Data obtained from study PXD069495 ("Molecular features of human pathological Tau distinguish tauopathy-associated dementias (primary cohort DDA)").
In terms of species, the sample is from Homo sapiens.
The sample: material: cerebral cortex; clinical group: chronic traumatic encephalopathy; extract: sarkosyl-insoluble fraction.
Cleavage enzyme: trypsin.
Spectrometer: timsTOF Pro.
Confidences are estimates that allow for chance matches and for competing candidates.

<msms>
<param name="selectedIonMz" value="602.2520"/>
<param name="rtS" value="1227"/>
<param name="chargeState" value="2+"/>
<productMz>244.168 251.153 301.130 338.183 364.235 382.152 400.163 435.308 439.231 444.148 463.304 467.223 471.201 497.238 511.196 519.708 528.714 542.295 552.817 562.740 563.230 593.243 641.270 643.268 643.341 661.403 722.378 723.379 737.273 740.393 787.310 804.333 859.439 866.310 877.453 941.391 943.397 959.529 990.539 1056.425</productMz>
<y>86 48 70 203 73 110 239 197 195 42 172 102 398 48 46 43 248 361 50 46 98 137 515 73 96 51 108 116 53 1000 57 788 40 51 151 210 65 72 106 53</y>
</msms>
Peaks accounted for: 338.183 y2, 467.223 y3, 641.270 y4, 804.333 y5, 941.391 y6, 471.201 y6 2+, 1056.425 y7, 528.714 y7 2+, 400.163 b3, 563.230 b4, 737.273 b5, 866.310 b6, 787.310 y5-NH3, 519.708 y7-H2O 2+, 382.152 b3-H2O, 593.243 prec-H2O 2+, 301.130 int HY
Possible sequences:
1. FDHYC(pam)EYR - 0.99
Mass error: +6.6 ppm | Matched intensity: 51% | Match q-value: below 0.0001 | Source protein: Cytoplasmic dynein 1 heavy chain 1 (DYNC1H1, Q14204) | Residues: 2635-2642 | Protein's organism: Homo sapiens | Neutral mass: 1202.489 Da | Peptide ends: one end was not made by the enzyme | Residues the ladder does not order: Y7-R8